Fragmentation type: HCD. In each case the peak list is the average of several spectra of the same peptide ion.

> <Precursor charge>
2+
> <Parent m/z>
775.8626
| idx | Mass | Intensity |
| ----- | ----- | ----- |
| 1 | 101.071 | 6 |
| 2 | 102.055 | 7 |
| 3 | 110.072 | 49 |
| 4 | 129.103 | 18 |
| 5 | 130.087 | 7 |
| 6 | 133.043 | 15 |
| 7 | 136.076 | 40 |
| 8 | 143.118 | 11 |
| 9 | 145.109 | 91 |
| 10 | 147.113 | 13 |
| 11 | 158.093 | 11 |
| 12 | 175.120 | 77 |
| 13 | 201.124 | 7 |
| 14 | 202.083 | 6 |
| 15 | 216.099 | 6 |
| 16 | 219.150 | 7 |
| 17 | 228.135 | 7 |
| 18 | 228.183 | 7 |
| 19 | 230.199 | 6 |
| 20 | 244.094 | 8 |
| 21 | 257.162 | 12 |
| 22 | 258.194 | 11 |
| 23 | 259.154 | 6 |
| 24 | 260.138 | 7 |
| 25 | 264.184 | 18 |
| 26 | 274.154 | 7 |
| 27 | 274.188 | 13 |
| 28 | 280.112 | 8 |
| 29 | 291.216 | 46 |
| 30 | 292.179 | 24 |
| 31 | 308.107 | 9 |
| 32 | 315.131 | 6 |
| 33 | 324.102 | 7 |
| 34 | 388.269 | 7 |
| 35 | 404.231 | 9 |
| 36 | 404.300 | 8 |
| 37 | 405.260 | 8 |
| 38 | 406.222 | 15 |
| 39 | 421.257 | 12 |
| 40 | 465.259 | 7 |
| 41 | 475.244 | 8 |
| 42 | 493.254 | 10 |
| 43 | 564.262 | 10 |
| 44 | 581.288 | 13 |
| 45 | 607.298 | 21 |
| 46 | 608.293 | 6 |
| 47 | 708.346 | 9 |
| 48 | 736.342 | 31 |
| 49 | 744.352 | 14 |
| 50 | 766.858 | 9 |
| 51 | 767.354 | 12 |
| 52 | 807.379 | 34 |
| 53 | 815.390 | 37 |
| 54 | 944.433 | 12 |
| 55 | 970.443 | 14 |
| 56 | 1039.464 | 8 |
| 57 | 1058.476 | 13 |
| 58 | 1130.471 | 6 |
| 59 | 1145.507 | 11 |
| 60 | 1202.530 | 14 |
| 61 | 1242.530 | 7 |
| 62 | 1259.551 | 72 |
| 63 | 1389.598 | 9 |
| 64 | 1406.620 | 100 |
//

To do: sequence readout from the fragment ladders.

In neutral form, the 2+ precursor at m/z 775.8626 has a mass of 1549.711 Da.

y series, C-terminal end first, starting from the mass of water plus a proton (19.018):
y1 175.120: +156.102 = R
y2 274.188: +99.068 = V
y3 421.257: +147.069 = F
y ion 581.288: +160.031 = a gap that could be C + G
y ion 744.352: +163.064 = Y
y ion 815.390: +71.038 = A
y ion 944.433: +129.043 = E
y ion 1058.476: +114.043 = N
y ion 1145.507: +87.031 = S
y ion 1202.530: +57.023 = G
y ion 1259.551: +57.021 = G
Intact peptide (MH+) less the final y ion: 291.17 = F with the terminal +144.10

b series, N-terminal end first, starting from the mass of a proton (1.007):
b1 292.179: +291.172 = F with the terminal +144.10
b ion 406.222: +114.043 = a mass that would fit N, or G + G
b ion 493.254: +87.032 = S
b ion 607.298: +114.044 = N
b ion 736.342: +129.044 = E
b ion 807.379: +71.037 = A
b ion 970.443: +163.064 = Y
b ion 1130.471: +160.028 = a gap that could be C + G
MH+ less water exceeds the last b ion by 402.24, corresponding to a stretch that the mass alone does not identify

Together the steps give [iTRAQ4plex]-FGGSNEAY[gap 160.028]FVR, with each open stretch written as its mass.

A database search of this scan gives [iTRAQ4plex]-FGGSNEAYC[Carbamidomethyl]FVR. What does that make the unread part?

Gap 160.028 -> C[Carbamidomethyl] (160.031)
Whole peptide: calculated 1549.711 Da, measured 1549.711.

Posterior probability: 0.99
Fragment ions: y1 at 175.12, y2 at 274.19, y3 at 421.26, y4 at 581.29, y5 at 744.35, y6 at 815.39, y7 at 944.43, y8 at 1058.48, y9 at 1145.51, y10 at 1202.53, y11 at 1259.55, b1 at 292.18, b3 at 406.22, b4 at 493.25, b5 at 607.30, b6 at 736.34, b7 at 807.38, b8 at 970.44, b9 at 1130.47, y1-NH3 at 158.09, y2-NH3 at 257.16, y3-NH3 at 404.23, y4-NH3 at 564.26, y11-NH3 at 1242.53, b4-H2O at 475.24, a1 at 264.18, a4 at 465.26, a6 at 708.35, precursor-H2O++ at 766.86, precursor-NH3++ at 767.35, SN internal at 202.08, NE-CO internal at 216.10, NE internal at 244.09, C[Carbamidomethyl]F-CO internal at 280.11, C[Carbamidomethyl]F internal at 308.11, NEA internal at 315.13, YC[Carbamidomethyl] internal at 324.10, E immonium at 102.06, C(cam) immonium at 133.04, Y immonium at 136.08, whole tag at 145.11, b5 isotope at 608.29